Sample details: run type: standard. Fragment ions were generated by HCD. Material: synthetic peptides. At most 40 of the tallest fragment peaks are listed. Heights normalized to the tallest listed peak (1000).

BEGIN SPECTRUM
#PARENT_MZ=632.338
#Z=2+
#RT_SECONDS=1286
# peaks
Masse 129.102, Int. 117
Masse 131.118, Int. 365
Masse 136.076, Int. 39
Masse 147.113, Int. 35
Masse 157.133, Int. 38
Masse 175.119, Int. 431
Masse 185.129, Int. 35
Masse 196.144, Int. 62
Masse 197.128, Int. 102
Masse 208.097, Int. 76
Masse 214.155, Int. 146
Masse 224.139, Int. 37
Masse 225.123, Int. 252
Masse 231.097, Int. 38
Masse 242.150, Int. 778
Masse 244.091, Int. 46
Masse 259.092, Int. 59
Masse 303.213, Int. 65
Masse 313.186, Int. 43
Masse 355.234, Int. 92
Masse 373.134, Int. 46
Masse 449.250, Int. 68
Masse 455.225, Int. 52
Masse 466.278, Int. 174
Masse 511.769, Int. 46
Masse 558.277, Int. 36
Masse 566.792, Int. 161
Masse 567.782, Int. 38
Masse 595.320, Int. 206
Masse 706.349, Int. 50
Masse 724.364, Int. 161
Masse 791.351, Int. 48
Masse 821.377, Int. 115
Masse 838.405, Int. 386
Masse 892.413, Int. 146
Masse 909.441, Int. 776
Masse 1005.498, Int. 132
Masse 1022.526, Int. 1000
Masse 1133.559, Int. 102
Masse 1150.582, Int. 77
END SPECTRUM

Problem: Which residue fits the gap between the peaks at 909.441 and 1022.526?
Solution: The gap comes to 113.085. The residue that fits is leucine or isoleucine (L/I), residue mass 113.084.

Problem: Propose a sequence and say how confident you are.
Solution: IQLANEEYKR
Chance of being right: 0.99

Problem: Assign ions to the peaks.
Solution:
175.119 y1
303.213 y2
466.278 y3
595.320 y4
724.364 y5
838.405 y6
909.441 y7
455.225 y7++
1022.526 y8
511.769 y8++
1150.582 y9
242.150 b2
355.234 b3
449.250 y3-NH3
706.349 y5-H2O
821.377 y6-NH3
892.413 y7-NH3
1005.498 y8-NH3
1133.559 y9-NH3
566.792 y9-H2O++
224.139 b2-H2O
225.123 b2-NH3
214.155 a2
157.133 int(LA-CO)
185.129 int(LA)
231.097 int(EE-CO)
244.091 int(NE)
259.092 int(EE)
313.186 int(QLA)
373.134 int(NEE)
136.076 Y immonium

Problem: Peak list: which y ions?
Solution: y1, y2, y3, y4, y5, y6, y7, y8 and y9.

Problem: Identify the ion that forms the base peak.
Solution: m/z: 1022.526 | Ion: y8 | Description: the last 8 residues (LANEEYKR), charge 1+